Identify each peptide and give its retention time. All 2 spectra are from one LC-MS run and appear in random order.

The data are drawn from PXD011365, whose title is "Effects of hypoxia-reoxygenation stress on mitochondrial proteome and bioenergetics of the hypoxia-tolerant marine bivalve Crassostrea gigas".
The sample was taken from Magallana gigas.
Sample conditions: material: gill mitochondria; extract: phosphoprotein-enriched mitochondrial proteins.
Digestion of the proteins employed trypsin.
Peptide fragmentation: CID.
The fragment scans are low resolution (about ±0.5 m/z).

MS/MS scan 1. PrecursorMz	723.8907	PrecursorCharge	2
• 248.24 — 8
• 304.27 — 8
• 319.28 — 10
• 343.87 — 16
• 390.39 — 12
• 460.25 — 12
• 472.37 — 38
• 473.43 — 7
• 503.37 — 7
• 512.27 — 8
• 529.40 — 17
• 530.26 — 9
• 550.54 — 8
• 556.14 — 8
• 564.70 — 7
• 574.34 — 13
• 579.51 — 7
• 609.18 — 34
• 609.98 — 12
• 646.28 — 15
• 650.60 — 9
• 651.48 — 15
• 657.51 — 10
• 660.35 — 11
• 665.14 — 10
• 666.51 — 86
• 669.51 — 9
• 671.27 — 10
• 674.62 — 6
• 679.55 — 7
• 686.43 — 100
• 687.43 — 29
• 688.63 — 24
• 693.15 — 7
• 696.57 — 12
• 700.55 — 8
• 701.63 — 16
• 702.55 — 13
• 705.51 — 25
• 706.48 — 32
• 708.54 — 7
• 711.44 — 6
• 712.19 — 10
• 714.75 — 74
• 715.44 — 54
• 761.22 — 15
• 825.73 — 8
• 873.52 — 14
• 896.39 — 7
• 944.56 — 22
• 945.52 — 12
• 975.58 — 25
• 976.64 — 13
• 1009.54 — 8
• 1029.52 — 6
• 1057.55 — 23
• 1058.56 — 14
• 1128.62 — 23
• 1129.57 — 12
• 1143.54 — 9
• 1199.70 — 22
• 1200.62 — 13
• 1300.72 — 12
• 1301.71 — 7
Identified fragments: 248.24 (y2) | 319.28 (y3) | 390.39 (y4) | 472.37 (b4) | 473.43 (b4 13C) | 503.37 (y5) | 529.40 (b9^2) | 574.34 (y6) | 646.28 (b5) | 714.75 (precursor-H2O^2) | 873.52 (b7) | 944.56 (b8) | 945.52 (b8 13C) | 975.58 (y9) | 976.64 (y9 13C) | 1029.52 (a9) | 1057.55 (b9) | 1058.56 (b9 13C) | 1128.62 (b10) | 1129.57 (b10 13C) | 1199.70 (b11) | 1200.62 (b11 13C) | 1300.72 (b12) | 1301.71 (b12 13C)
ID: SRLDC[Propionamide]QVALAATK [fairly confident, 90%]
Eluted at 50.7 min

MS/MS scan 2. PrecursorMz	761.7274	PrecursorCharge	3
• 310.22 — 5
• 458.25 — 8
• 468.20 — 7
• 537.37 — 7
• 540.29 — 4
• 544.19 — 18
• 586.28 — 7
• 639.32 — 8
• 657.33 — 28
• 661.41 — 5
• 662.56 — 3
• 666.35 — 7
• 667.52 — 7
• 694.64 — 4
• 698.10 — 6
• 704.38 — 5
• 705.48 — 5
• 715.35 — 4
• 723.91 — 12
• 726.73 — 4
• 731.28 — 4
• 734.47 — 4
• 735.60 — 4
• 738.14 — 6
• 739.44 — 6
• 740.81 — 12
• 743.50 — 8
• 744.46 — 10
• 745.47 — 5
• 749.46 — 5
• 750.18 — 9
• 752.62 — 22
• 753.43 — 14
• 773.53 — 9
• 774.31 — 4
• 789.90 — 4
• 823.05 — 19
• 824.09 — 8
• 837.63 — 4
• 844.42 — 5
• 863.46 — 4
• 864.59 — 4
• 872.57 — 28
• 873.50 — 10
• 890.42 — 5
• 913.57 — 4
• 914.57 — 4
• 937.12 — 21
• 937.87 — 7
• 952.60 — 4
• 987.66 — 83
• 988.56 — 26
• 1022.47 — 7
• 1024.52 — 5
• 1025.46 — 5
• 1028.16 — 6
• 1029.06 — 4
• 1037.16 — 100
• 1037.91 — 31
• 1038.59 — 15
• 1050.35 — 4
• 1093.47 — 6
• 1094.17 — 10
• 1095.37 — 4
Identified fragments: 310.22 (b3) | 458.25 (y4) | 540.29 (b5) | 586.28 (y5) | 639.32 (b6) | 657.33 (y11-H2O^2) | 666.35 (y11^2) | 715.35 (y6) | 723.91 (y12^2) | 773.53 (y13^2) | 823.05 (y14^2) | 837.63 (b8) | 844.42 (y7) | 872.57 (y15^2) | 913.57 (b16^2) | 937.12 (y16^2) | 952.60 (b9) | 987.66 (y17^2) | 1037.16 (y18^2)
ID: PLVTEVVVDEETKEEQPVSR [confident, 99%]
Eluted at 89.3 min